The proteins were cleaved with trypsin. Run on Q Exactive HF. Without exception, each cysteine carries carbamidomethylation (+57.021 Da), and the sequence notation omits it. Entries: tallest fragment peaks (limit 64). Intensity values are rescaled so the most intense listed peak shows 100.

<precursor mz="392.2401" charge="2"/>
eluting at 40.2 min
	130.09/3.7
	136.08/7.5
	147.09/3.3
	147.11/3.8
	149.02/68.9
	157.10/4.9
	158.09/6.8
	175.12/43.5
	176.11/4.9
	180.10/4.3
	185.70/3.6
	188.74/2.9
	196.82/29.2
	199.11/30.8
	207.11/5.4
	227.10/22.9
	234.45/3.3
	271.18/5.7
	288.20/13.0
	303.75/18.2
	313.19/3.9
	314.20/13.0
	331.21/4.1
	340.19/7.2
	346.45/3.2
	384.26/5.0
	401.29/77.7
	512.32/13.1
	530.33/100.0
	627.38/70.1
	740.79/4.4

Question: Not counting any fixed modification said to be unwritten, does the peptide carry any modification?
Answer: Modifications to report: none.

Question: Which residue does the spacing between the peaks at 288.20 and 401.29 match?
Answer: The gap is 113.09, which matches leucine or isoleucine (L/I), residue mass 113.08.

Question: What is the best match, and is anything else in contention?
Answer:
  GVPELLR (very strong, 99%)

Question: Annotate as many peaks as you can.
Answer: 175.12 = y(1) +R; 288.20 = y(2) +L; 401.29 = y(3) +L; 530.33 = y(4) +E; 627.38 = y(5) +P; 314.20 = y(5)^2+; 157.10 = b(2) +GV; 158.09 = y(1)-17; 271.18 = y(2)-17; 384.26 = y(3)-17; 512.32 = y(4)-18; 199.11 = internal PE-28; 227.10 = internal PE; 340.19 = internal PEL

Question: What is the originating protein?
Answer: Choline transporter-like protein (SLC44A2, F7BBA7), residues 164 to 170.